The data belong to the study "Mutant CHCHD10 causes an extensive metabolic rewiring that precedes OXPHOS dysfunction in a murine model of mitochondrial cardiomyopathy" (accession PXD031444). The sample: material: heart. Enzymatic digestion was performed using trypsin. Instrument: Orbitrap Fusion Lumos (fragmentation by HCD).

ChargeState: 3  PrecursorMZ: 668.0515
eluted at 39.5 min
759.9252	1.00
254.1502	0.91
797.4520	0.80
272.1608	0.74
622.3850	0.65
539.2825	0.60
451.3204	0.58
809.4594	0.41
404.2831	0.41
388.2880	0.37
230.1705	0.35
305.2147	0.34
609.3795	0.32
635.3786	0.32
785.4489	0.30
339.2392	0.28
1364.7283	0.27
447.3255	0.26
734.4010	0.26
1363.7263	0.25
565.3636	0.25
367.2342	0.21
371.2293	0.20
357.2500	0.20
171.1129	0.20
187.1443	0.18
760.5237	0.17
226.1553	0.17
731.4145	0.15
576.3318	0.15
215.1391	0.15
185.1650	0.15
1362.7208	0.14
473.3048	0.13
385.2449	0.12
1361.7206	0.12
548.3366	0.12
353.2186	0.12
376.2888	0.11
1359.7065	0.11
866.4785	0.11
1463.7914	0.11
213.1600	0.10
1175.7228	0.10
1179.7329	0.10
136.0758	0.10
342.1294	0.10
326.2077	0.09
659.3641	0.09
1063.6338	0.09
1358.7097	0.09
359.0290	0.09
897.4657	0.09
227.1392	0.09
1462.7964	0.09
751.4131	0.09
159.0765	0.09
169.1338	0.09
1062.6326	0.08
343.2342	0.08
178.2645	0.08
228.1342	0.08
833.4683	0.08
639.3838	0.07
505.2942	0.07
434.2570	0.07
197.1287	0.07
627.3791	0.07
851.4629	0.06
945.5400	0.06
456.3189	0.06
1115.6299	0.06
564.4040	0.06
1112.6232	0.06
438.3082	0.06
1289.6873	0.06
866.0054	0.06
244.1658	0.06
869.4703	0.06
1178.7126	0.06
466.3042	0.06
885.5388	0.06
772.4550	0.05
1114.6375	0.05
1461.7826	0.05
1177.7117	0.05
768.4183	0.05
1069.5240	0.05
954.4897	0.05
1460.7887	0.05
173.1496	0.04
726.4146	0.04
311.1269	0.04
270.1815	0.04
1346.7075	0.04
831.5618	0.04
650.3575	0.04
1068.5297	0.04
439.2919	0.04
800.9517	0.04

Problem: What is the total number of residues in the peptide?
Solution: 13 residues in total.

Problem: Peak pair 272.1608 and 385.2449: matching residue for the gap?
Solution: Observed difference: 113.0841. Matching residue: leucine or isoleucine (L/I). Residue mass: 113.0841.

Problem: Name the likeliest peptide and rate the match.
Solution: IGTLVGEDK[TMTpro]YGNK[TMTpro]
Reliability: very likely, 90%
Other contenders: none in contention

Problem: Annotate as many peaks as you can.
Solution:
m/z 136.0758: immonium Y
m/z 171.1129: b2
m/z 244.1658: a3
m/z 254.1502: b3-H2O
m/z 270.1815: int(LVG)
m/z 272.1608: b3
m/z 305.2147: cleaved tag
m/z 357.2500: a4
m/z 367.2342: b4-H2O
m/z 371.2293: int(GTLV)
m/z 385.2449: b4
m/z 451.3204: y1
m/z 466.3042: b5-H2O
m/z 548.3366: y2-NH3
m/z 565.3636: y2
m/z 609.3795: y5++
m/z 622.3850: y3
m/z 731.4145: y7++
m/z 734.4010: int(GEDK[TMTpro])
m/z 751.4131: y8-NH3++
m/z 759.9252: y8++
m/z 768.4183: y4-NH3
m/z 785.4489: y4
m/z 800.9517: y9-NH3++
m/z 809.4594: y9++
m/z 866.0054: y10++

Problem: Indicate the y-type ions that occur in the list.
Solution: y1, y2, y3, y4, y5, y7, y8, y9 and y10.

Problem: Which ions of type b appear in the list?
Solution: b2, b3 and b4.